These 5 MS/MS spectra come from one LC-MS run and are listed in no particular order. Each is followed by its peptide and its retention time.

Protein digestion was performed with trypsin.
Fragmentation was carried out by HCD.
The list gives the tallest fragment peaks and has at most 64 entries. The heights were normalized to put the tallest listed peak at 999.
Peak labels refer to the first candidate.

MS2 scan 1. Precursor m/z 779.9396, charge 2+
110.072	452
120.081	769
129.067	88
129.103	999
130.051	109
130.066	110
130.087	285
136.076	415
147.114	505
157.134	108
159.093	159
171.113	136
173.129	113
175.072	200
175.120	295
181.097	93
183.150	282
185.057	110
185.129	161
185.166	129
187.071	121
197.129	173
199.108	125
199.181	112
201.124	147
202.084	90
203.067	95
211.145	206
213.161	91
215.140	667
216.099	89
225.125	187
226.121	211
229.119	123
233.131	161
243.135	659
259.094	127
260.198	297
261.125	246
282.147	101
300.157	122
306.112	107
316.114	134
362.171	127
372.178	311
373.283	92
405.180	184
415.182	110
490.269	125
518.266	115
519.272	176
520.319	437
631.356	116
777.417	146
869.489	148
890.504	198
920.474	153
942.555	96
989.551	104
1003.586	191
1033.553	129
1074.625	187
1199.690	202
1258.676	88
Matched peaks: 129.103 -> y1-H2O, 130.087 -> y1-NH3, 136.076 -> Imm-Y, 147.114 -> y1, 215.140 -> a2, 225.125 -> b2-H2O, 243.135 -> b2, 260.198 -> y2, 372.178 -> b3, 520.319 -> y4, 777.417 -> y6, 890.504 -> y7, 1003.586 -> y8, 1074.625 -> y9
Top hit: LEELALLEQPYIK
Certainty: high
Close rivals: none in contention
RT (min): 64.0

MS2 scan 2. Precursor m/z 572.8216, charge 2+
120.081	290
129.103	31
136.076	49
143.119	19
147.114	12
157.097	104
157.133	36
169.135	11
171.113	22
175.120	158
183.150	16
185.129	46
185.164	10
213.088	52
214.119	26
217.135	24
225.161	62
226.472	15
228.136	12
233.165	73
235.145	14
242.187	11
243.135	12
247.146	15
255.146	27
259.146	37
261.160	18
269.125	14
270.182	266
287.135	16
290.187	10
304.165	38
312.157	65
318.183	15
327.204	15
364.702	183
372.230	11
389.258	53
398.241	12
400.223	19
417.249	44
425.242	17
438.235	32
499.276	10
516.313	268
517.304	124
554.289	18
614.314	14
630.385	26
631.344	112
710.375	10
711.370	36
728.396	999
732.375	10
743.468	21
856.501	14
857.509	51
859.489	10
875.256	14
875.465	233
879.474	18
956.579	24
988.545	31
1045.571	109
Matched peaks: 120.081 -> Imm-F, 129.103 -> a2, 143.119 -> int(GL-CO), 157.097 -> b2, 171.113 -> int(GL), 175.120 -> y1, 213.088 -> int(PD), 233.165 -> int(LF-CO), 242.187 -> a3, 243.135 -> int(LE), 261.160 -> int(LF), 270.182 -> b3, 287.135 -> y2-NH3, 304.165 -> y2, 312.157 -> int(PDV), 318.183 -> int(GLF), 364.702 -> y6^2+, 389.258 -> a4, 400.223 -> y3-NH3, 417.249 -> b4, 425.242 -> int(PDVL), 438.235 -> y7^2+, 516.313 -> y4, 614.314 -> y5-NH3, 631.344 -> y5, 711.370 -> y6-NH3, 728.396 -> b7, 875.465 -> y7, 988.545 -> y8, 1045.571 -> y9
Top hit: VGLFPDVLER
Certainty: high
Close rivals: none in contention
RT (min): 62.4

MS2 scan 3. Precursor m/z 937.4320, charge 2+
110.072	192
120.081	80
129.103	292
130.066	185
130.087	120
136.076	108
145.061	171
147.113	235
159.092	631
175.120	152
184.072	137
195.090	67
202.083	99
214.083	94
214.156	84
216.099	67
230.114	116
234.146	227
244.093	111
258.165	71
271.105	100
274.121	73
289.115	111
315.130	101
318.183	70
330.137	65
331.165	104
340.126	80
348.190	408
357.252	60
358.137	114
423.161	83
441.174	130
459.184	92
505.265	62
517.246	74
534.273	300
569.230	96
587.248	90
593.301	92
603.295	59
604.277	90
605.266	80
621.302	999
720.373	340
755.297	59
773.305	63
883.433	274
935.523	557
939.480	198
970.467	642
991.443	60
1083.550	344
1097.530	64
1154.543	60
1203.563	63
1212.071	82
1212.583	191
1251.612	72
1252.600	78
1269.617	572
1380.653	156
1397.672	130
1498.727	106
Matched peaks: 129.103 -> y1-H2O, 130.087 -> y1-NH3, 136.076 -> Imm-Y, 145.061 -> b2, 147.113 -> y1, 159.092 -> Imm-W, 184.072 -> b3-H2O, 202.083 -> b3, 230.114 -> int(TQ), 234.146 -> y2, 271.105 -> b4-H2O, 274.121 -> int(SW), 289.115 -> b4, 315.130 -> int(QGE), 331.165 -> y3-NH3, 348.190 -> y3, 358.137 -> b5-H2O, 459.184 -> b6-H2O, 517.246 -> y4-NH3, 534.273 -> y4, 587.248 -> b7-H2O, 603.295 -> y5-H2O, 604.277 -> y5-NH3, 621.302 -> y5, 720.373 -> y6, 773.305 -> b9-H2O, 883.433 -> y7, 970.467 -> y8, 991.443 -> b11, 1083.550 -> y9, 1212.583 -> y10, 1251.612 -> y11-H2O, 1252.600 -> y11-NH3, 1269.617 -> y11, 1380.653 -> y12-NH3, 1397.672 -> y12, 1498.727 -> y13
Top hit: GSGSSTQGEISYVSWNSK
Certainty: high
Close rivals: none in contention
RT (min): 37.6

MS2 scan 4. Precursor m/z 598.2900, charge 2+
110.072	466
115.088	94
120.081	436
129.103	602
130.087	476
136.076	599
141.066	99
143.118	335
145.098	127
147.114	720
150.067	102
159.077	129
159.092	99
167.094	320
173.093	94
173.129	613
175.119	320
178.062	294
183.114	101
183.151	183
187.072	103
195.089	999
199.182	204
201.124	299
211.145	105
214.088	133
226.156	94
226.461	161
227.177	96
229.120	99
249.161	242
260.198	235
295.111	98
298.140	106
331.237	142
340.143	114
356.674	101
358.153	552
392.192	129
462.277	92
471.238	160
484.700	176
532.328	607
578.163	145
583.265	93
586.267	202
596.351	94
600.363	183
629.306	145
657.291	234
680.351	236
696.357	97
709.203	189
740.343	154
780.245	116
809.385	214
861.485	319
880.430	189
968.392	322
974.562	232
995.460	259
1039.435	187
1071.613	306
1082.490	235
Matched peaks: 129.103 -> y1-H2O, 130.087 -> y1-NH3, 147.114 -> y1, 173.129 -> a2, 183.114 -> b2-H2O, 201.124 -> b2, 260.198 -> y2, 298.140 -> b3-H2O, 331.237 -> y3, 462.277 -> y4, 680.351 -> y6, 880.430 -> y8, 995.460 -> y9, 1082.490 -> y10
Top hit: LSDAESMMALK
Certainty: high
Close rivals: none in contention
RT (min): 38.9

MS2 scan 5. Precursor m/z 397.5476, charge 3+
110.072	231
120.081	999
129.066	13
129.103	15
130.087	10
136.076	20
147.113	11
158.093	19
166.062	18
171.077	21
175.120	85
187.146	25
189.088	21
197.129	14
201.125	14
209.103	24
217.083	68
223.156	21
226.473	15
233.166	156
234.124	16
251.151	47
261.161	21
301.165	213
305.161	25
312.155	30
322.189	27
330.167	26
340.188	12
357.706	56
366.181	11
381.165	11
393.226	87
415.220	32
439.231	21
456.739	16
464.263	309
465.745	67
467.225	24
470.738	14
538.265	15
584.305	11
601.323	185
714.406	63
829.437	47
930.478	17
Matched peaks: 110.072 -> Imm-H, 120.081 -> Imm-F, 158.093 -> y1-NH3, 175.120 -> y1, 189.088 -> int(TD-CO), 209.103 -> int(HA), 217.083 -> int(TD), 223.156 -> int(LH-CO), 233.166 -> a2, 251.151 -> int(LH), 261.161 -> b2, 301.165 -> y5^2+, 305.161 -> y2-NH3, 312.155 -> int(LTD-H2O), 322.189 -> y2, 330.167 -> int(LTD), 357.706 -> y6^2+, 366.181 -> int(DLH), 393.226 -> y3, 415.220 -> y7^2+, 456.739 -> y8-H2O^2+, 464.263 -> y4, 465.745 -> y8^2+, 467.225 -> int(TDLH), 601.323 -> y5, 714.406 -> y6, 829.437 -> y7, 930.478 -> y8
Top hit: FLTDLHAAFR
Certainty: high
Close rivals: none in contention
RT (min): 42.3